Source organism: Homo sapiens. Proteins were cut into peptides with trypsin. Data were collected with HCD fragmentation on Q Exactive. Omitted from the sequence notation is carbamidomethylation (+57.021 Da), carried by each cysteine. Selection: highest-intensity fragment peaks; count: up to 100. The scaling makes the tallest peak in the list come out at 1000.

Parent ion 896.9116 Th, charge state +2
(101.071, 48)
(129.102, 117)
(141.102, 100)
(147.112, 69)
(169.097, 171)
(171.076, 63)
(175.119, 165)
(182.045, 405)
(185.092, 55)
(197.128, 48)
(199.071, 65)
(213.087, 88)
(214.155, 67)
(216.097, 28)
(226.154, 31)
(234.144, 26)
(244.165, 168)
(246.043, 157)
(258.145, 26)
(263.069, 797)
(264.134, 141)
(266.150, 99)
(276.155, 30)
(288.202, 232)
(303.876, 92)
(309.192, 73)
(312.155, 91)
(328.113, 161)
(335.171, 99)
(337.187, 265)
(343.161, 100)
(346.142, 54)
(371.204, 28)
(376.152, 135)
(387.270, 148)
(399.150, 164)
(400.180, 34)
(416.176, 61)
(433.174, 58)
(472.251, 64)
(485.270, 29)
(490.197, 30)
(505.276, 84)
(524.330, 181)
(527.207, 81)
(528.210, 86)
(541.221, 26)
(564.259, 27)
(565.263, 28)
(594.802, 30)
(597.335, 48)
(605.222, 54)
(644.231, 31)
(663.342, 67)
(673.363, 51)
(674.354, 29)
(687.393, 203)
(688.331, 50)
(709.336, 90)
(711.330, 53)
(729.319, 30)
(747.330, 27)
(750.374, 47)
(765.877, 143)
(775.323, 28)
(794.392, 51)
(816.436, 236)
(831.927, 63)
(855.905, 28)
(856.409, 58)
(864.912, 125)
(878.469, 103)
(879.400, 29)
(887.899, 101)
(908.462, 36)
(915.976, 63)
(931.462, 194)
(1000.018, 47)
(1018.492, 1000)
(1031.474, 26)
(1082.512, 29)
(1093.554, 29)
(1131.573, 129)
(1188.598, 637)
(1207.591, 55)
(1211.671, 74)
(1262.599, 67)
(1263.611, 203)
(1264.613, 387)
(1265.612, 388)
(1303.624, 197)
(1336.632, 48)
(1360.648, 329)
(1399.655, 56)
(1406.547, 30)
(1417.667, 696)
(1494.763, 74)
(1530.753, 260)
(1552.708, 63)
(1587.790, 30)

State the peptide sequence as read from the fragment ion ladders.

The precursor at m/z 896.9116 with charge 2+ has a neutral mass of 1791.809 Da.

y-ion ladder, read starting at the C-terminus, from H2O plus a proton (19.018):
y1 175.119: +156.101 = R
y2 288.202: +113.083 = L/I
y3 387.270: +99.068 = V
y4 524.330: +137.060 = H
y5 687.393: +163.063 = Y
y6 816.436: +129.043 = E
y7 931.462: +115.026 = D
y8 1018.492: +87.030 = S
y9 1131.573: +113.081 = L/I
y10 1188.598: +57.025 = G
y11 1303.624: +115.026 = maybe D
y12 1360.648: +57.024 = G
y13 1417.667: +57.019 = G
y14 1530.753: +113.086 = L/I
Intact peptide (MH+) less the final y ion: 262.06 = a gap, perhaps D + M(+15.99), or M + M

b ions, from the N-terminus, starting at a proton (1.007):
b2 263.069: +262.062 = a gap, perhaps D + M(+15.99), or M + M
b3 376.152: +113.083 = L/I
b4 433.174: +57.022 = G
b5 490.197: +57.023 = G
b6 605.222: +115.025 = maybe D
b8 775.323: +170.101 = a gap, perhaps A + V, or G + L/I
b? 1406.547: +631.224 = an unassigned stretch
What remains between the final b ion and the whole peptide (MH+, less water)? 368.26 = an unassigned stretch

From these steps alone: <262.062>LGG<115.025>GLSDEYHVLR. L = Leu or Ile.

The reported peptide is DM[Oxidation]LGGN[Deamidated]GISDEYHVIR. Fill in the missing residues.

262.062 = DM[Oxidation] (calculated 262.062)
115.025 = N[Deamidated] (calculated 115.027)
Its calculated mass is 1791.810 Da, and the precursor gives 1791.809.

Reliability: 0.99
Fragment assignments: 175.119 y1; 199.071 b2-64; 258.145 int(GIS); 263.069 b2; 288.202 y2; 312.155 b3-64; 343.161 int(LGGN[Deamidated]); 376.152 b3; 387.270 y3; 433.174 b4; 490.197 b5; 524.330 y4; 541.221 b6-64; 594.802 y10^2; 605.222 b6; 644.231 b7-18; 687.393 y5; 709.336 y13^2; 711.330 b8-64; 747.330 a8; 765.877 y14^2; 775.323 b8; 816.436 y6; 864.912 precursor-64^2; 887.899 precursor-18^2; 931.462 y7; 1018.492 y8; 1131.573 y9; 1188.598 y10; 1303.624 y11; 1360.648 y12; 1399.655 y13-18; 1406.547 b13; 1417.667 y13; 1530.753 y14